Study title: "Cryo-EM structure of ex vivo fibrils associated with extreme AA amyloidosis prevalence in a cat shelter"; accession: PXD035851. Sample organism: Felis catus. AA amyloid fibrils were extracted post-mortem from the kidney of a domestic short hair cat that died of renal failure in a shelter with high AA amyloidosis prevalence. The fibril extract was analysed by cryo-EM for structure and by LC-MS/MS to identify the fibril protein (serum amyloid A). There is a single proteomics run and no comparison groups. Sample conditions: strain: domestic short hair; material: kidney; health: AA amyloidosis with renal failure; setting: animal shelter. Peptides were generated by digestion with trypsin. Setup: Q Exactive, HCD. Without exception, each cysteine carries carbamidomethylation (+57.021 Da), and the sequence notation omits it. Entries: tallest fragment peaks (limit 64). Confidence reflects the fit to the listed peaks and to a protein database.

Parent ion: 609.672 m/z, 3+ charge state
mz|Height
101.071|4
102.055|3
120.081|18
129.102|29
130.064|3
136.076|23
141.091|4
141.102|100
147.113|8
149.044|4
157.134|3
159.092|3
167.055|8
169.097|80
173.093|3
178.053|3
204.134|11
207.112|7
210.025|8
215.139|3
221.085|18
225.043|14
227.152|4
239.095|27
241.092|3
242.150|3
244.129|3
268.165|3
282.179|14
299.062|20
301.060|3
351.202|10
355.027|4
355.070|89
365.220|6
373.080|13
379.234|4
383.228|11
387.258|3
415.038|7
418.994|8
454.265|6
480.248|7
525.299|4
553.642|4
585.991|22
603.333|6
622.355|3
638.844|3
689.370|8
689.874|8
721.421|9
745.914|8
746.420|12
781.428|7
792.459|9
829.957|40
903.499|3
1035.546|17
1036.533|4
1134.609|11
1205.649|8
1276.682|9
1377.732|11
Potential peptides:
* APPAITAAVDQALKEFGK, probability 99%
Elemental formula: C83H135N21O25
Intensity explained: 64%
Bonds covered: 15 of 17
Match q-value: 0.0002
Organism: Felis catus
Observed mass: 1825.994 Da
Residues the ladder does not order: D10-Q11, L13-K14
Ions assigned: a2 (141.102), b2 (169.097), y16 2+ (829.957), y1-H2O (129.102), y17 3+ (585.991), imm(F) (120.081), b11 (1035.546), internal PAI (282.179), y14 2+ iso1 (746.420), y2 (204.134), y10 (1134.609), internal PAIT (383.228), y13 (1377.732), y3 (351.202), b9 (792.459), y6 (721.421), y12 (1276.682), y13 2+ iso1 (689.874), y14 2+ (745.914), y13 2+ (689.370), y11 (1205.649), y1 (147.113), y4 (480.248), y15 2+ (781.428), internal PAITA (454.265), y11 2+ (603.333), internal PAITAA (525.299), imm(Q) (101.071), internal PPAI (379.234), y16 3+ (553.642), internal AAV (242.150), internal TA (173.093), internal IT (215.139), internal TAA (244.129), b7 (622.355), y12 2+ (638.844), y8-NH3 (903.499), imm(E) (102.055)